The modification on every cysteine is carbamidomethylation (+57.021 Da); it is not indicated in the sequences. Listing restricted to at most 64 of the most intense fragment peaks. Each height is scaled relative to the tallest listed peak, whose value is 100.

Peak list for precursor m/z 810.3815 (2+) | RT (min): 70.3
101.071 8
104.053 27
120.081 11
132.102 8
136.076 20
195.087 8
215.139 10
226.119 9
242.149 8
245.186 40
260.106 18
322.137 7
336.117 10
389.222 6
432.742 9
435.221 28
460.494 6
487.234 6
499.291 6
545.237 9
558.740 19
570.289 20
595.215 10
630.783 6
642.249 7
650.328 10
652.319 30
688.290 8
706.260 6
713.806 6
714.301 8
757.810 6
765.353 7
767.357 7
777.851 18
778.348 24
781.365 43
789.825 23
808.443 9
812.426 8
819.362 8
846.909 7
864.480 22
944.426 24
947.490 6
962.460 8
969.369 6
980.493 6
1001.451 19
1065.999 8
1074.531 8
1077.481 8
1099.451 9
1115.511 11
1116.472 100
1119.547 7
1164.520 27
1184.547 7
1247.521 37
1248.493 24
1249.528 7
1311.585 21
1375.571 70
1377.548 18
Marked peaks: [(132.10, "y1 +I"), (245.19, "y2 +L"), (652.32, "b6"), (781.37, "b7 +E"), (944.43, "b8 +Y"), (1001.45, "b9 +G"), (1116.47, "b10 +D"), (558.74, "b10++"), (1247.52, "b11 +M"), (1375.57, "b12 +Q"), (688.29, "b12++"), (1099.45, "b10-NH3"), (242.15, "int. QL"), (260.11, "int. MQ"), (336.12, "int. YGD"), (101.07, "imm(Q)"), (104.05, "imm(M)"), (136.08, "imm(Y)")]
What it could be:
- MVHNGIEYGDMQLI (prob. 99%)
Molecular formula: C70H110N18O22S2
Calculated monoisotopic mass: 1618.7483 Da
Precursor mass error: +0.1 ppm
Bonds covered: 8 of 13
From protein: 6-phosphogluconate dehydrogenase, decarboxylating (PGD, P52209)
Protein positions: 185-198
Organism: Homo sapiens
Residues the ladder does not order: M1-I6

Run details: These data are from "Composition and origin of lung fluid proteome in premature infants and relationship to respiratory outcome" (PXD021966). Derived from Homo sapiens. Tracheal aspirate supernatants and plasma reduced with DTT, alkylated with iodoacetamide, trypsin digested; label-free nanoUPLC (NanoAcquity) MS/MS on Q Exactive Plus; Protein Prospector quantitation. Conditions of this sample: material: tracheal aspirate; clinical group: intubated premature infant with lung injury. Protein cleavage by trypsin. MS2 fragmentation method: HCD.